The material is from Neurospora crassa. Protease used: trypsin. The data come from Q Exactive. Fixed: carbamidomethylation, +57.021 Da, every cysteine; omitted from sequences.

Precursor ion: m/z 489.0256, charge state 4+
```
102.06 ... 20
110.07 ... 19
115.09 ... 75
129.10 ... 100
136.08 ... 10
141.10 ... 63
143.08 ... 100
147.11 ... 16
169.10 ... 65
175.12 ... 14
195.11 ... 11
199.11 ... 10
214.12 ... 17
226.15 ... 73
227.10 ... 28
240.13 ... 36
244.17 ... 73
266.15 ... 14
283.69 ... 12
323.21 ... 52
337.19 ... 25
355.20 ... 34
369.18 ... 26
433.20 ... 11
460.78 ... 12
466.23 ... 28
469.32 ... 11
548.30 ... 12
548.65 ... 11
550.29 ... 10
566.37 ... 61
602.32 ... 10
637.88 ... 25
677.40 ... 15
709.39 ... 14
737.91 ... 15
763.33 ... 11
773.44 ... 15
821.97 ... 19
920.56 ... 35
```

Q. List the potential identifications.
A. AAAPPAAEPEKPKEPPKPK
How sure: near certain, 99%

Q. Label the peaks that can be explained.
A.
- imm E, 102.06
- a2, 115.09
- y1-H2O, 129.10
- internal-AP-CO, 141.10
- b2, 143.08
- y1, 147.11
- internal-AP, 169.10
- internal-PP, 195.11
- internal-EP-CO, 199.11
- b3, 214.12
- y2-H2O, 226.15
- internal-EP, 227.10
- internal-AAP, 240.13
- y2, 244.17
- internal-APP, 266.15
- y5++, 283.69
- internal-PPK, 323.21
- internal-AAPP, 337.19
- internal-PEK, 355.20
- internal-PAAE, 369.18
- y8++, 460.78
- internal-PPAAE, 466.23
- y4, 469.32
- b7, 550.29
- y5, 566.37
- y11++, 637.88
- y6-H2O, 677.40
- internal-PEKPKE, 709.39
- y13++, 737.91
- y14++, 773.44
- y15++, 821.97
- y8, 920.56